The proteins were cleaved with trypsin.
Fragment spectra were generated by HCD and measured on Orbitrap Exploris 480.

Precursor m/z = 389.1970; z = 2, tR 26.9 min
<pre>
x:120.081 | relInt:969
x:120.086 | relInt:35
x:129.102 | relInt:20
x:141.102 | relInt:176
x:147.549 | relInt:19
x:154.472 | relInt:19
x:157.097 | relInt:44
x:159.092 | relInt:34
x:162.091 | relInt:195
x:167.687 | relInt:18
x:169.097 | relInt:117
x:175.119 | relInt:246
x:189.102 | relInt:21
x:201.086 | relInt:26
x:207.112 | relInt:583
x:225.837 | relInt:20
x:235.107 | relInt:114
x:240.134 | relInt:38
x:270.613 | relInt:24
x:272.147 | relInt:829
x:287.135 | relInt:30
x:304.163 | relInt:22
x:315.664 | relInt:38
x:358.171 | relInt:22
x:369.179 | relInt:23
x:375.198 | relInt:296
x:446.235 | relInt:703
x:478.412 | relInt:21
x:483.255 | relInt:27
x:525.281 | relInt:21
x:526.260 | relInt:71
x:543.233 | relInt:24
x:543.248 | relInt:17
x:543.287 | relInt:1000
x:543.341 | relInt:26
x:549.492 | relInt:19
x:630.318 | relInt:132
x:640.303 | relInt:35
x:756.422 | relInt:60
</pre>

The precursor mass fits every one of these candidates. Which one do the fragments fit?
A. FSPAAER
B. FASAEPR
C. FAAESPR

Answer: A, FSPAAER. Ion matches (b and y): 9 for A, 3 for B and 3 for C.

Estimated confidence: confident, 99%
Fragment assignments: 120.081 F immonium | 141.102 internal PA-28 | 169.097 internal PA | 175.119 y1 | 201.086 internal AE | 207.112 a2 | 235.107 b2 | 240.134 internal PAA | 272.147 y5^2 | 287.135 y2-17 | 304.163 y2 | 315.664 y6^2 | 358.171 y3-17 | 369.179 internal PAAE | 375.198 y3 | 446.235 y4 | 525.281 y5-18 | 526.260 y5-17 | 543.287 y5 | 630.318 y6